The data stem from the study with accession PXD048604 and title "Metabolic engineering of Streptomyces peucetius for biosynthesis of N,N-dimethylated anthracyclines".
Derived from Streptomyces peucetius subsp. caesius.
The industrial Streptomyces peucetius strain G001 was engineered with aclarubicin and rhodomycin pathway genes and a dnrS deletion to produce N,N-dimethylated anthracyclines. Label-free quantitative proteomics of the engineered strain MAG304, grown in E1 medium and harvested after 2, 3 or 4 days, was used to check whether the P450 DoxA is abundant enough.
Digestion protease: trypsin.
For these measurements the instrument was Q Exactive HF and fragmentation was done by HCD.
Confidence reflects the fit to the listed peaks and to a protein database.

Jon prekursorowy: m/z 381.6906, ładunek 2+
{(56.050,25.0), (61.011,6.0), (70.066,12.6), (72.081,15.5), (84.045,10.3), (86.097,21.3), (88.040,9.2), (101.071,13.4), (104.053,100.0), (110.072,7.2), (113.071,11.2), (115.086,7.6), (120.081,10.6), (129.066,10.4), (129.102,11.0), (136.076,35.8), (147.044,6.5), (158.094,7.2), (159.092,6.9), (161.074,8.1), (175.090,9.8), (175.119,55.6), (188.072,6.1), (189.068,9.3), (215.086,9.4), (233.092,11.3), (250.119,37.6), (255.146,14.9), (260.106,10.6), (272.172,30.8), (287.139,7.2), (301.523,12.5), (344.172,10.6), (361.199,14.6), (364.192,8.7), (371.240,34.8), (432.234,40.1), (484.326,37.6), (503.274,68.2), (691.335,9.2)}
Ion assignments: 175.119 (y1 +R) | 361.199 (y2 +W) | 432.234 (y3 +A) | 503.274 (y4 +A) | 691.335 (y6 +GM) | 129.066 (b2 +AG) | 260.106 (b3 +M) | 158.094 (y1-NH3) | 344.172 (y2-NH3) | 101.071 (a2) | 161.074 (GM-CO internal) | 189.068 (GM internal) | 104.053 (imm(M)) | 159.092 (imm(W))
Plausible peptides:
* AGMAAWR - secure
Modifications: none
Calculated mass: 761.3643 Da
Precursor mass error: +3.1 ppm
Matched intensity: 47%
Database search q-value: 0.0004
Order not shown by the fragments: none